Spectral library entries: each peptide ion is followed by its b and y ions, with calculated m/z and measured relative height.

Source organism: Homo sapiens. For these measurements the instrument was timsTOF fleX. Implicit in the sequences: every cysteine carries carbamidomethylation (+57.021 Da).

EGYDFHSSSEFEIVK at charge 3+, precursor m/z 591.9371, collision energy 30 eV
794.37 16 y_13++
814.35 100 b_14++
851.45 40 y_7
938.48 71 y_8
1025.52 71 y_9

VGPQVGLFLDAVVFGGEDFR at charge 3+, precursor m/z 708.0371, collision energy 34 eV
623.28 100 y_5
827.37 38 y_7
926.44 51 y_8
1025.51 10 y_9
1097.60 23 b_11

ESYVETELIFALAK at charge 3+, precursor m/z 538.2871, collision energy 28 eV
775.51 19 y_7
838.35 52 b_7
904.55 100 y_8
951.43 17 b_8
1005.60 69 y_9

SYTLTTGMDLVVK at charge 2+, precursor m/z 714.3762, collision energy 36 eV
667.33 67 b_6
862.47 27 y_8
963.52 81 y_9
1076.60 100 y_10
1177.65 48 y_11

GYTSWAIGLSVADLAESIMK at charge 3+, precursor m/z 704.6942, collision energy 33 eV
595.25 39 b_5
779.37 29 b_7
852.46 21 y_16++
906.46 32 y_8
946.50 29 y_18++
949.48 23 b_9
977.50 100 y_9
1036.51 19 b_10
1076.57 29 y_10
1163.60 38 y_11

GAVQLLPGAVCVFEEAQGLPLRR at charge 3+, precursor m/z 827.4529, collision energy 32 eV
872.96 10 y_15++
901.47 50 y_16++
950.00 100 y_17++
1006.54 73 y_18++
1063.08 55 y_19++
1066.57 24 b_11
1127.11 23 y_20++
1315.71 28 y_11
1414.78 25 y_12